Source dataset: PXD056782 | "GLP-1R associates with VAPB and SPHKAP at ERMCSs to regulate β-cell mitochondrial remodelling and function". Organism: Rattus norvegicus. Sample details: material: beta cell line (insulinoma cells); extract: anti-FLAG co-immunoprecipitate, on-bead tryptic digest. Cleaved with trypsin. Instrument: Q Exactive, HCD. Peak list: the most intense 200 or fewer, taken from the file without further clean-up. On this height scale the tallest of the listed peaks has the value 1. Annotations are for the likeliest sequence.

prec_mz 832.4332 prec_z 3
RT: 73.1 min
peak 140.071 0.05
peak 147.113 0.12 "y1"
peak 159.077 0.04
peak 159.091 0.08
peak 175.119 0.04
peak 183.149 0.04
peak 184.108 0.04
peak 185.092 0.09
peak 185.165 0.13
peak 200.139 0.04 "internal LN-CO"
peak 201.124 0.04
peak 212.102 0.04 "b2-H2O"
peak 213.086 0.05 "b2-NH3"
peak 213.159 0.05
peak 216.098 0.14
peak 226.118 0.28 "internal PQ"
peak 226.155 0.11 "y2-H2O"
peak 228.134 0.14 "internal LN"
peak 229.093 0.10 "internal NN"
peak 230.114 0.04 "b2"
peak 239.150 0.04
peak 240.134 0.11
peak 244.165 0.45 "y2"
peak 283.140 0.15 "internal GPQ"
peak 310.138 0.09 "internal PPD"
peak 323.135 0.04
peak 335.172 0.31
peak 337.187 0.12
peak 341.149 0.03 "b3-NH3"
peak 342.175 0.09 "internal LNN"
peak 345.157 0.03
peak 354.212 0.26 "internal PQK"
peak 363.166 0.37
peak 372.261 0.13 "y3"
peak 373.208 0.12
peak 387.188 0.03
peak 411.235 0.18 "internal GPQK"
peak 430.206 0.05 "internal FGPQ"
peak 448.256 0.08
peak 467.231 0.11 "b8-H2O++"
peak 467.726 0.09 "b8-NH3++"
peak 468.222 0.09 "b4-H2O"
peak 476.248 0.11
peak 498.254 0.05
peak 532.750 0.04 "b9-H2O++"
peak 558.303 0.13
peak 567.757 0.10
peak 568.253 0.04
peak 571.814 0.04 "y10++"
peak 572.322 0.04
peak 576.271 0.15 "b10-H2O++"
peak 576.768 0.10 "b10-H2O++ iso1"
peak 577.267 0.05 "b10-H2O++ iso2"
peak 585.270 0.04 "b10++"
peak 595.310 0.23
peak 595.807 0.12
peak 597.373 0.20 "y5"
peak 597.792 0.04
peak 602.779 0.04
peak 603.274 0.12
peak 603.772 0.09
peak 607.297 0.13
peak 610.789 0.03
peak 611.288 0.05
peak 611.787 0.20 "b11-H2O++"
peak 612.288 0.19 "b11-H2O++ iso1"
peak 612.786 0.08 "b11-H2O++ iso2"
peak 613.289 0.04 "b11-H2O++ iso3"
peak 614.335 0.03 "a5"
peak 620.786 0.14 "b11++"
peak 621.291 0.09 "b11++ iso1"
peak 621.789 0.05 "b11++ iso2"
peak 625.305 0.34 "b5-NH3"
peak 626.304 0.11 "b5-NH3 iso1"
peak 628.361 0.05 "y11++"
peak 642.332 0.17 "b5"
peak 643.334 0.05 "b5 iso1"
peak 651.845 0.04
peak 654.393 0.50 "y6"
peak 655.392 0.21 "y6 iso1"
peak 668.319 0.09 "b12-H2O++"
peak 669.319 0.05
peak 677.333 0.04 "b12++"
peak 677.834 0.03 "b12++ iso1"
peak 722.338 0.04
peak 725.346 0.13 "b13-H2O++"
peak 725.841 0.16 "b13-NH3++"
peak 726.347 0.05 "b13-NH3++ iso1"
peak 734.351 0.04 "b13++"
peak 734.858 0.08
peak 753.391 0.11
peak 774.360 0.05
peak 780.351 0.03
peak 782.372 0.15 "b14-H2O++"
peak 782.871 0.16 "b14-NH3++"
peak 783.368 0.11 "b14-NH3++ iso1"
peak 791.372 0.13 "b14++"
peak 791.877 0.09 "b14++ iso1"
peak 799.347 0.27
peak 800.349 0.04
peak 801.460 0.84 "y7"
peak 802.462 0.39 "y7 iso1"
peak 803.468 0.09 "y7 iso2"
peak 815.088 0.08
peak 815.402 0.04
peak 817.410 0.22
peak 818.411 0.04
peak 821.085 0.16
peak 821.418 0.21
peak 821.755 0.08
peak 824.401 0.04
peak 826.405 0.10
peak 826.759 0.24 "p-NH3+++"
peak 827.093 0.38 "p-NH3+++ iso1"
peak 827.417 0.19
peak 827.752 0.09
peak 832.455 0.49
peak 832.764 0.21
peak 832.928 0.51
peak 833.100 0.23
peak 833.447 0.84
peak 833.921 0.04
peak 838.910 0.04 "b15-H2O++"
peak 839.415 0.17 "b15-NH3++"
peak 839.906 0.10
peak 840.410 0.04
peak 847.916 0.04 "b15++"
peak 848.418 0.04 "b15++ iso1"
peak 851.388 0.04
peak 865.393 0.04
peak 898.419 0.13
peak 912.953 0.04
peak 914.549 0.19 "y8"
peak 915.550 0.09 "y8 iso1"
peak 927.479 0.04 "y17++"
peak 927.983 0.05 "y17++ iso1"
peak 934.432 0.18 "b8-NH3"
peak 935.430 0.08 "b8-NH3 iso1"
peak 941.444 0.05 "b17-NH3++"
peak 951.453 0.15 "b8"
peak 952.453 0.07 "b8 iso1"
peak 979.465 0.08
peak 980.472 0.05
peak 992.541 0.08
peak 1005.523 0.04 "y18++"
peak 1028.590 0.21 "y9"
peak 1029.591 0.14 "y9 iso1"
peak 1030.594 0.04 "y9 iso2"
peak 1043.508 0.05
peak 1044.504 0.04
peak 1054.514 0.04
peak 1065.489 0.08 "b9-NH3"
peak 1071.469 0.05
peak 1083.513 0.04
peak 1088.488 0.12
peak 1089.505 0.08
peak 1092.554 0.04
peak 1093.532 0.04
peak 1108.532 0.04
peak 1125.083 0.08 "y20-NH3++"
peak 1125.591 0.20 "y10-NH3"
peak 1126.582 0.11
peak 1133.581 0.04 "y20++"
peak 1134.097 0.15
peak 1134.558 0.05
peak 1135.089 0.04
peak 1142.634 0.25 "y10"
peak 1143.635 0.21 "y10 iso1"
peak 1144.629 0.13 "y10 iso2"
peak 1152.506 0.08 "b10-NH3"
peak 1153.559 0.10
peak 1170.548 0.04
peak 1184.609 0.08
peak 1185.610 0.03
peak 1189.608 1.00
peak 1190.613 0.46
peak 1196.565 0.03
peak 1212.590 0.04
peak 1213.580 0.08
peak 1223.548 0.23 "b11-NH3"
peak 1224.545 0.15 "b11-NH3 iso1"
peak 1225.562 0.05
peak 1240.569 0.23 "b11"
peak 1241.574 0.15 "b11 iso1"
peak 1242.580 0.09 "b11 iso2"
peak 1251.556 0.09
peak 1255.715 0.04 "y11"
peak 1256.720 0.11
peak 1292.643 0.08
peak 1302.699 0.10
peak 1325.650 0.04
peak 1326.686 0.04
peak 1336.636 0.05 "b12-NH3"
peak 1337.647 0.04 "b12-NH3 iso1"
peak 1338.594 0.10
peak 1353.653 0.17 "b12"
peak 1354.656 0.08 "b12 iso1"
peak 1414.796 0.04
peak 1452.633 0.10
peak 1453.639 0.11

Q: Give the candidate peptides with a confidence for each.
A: QTQQRPPDMSALNNLFGPQKPK
Confidence: 99%
Could also be: nothing close
Further peaks fit a co-eluting peptide: SAGFIPIKEDFSPEK (2+), giving 159.077 = b2, 216.098 = b3, 363.166 = b4, 373.208 = y3, 476.248 = b5, 722.338 = y6, 1092.554 = y9, 1189.608 = y10, 1292.643 = b12, 1302.699 = y11